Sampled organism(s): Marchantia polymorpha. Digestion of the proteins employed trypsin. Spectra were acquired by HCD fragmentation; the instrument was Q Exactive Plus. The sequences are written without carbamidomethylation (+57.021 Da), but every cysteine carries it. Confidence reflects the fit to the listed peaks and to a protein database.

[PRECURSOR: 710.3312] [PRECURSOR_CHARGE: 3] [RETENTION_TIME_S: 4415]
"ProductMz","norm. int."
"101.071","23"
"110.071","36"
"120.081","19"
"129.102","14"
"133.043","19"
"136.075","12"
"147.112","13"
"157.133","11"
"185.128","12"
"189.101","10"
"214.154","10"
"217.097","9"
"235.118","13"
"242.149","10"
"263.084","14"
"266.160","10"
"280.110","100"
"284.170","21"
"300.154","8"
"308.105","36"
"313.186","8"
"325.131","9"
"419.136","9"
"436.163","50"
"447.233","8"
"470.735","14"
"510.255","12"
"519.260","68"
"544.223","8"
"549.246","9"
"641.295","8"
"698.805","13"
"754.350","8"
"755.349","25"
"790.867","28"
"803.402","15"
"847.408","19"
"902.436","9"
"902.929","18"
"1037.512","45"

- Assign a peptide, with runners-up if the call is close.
  CFQLALDEDPHNELYHK
Match probability: 99%
Other possibilities: nothing close

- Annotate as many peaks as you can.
  280.110 -> a2; 519.260 -> y8++; 436.163 -> b3; 1037.512 -> y8; 308.105 -> b2; 110.071 -> imm(H); 790.867 -> y13++; 755.349 -> y12++; 101.071 -> imm(Q); 284.170 -> y2; 120.081 -> imm(F); 847.408 -> y14++; 133.043 -> a1; 902.929 -> y15-NH3++; 803.402 -> y6; 129.102 -> y1-H2O; 470.735 -> y7++; 235.118 -> internal PH; 698.805 -> y11++; 147.112 -> y1; 510.255 -> y8-H2O++; 185.128 -> internal LA; 136.075 -> imm(Y); 157.133 -> internal LA-CO; 266.160 -> y2-H2O; 214.154 -> internal QL-CO; 242.149 -> internal QL; 902.436 -> y15-H2O++; 419.136 -> b3-NH3; 549.246 -> b4; 447.233 -> y3; 641.295 -> y10++; 754.350 -> internal PHNELY; 300.154 -> internal ALD; 313.186 -> internal QLA

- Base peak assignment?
  That peak, m/z 280.110, is a2: the first 2 residues (CF), charge 1+, minus CO.

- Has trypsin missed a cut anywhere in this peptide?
  There are none.

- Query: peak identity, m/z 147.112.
  m/z: 147.112 | Ion: y1 | Description: the last residue (K), charge 1+

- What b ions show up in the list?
  b2, b3 and b4.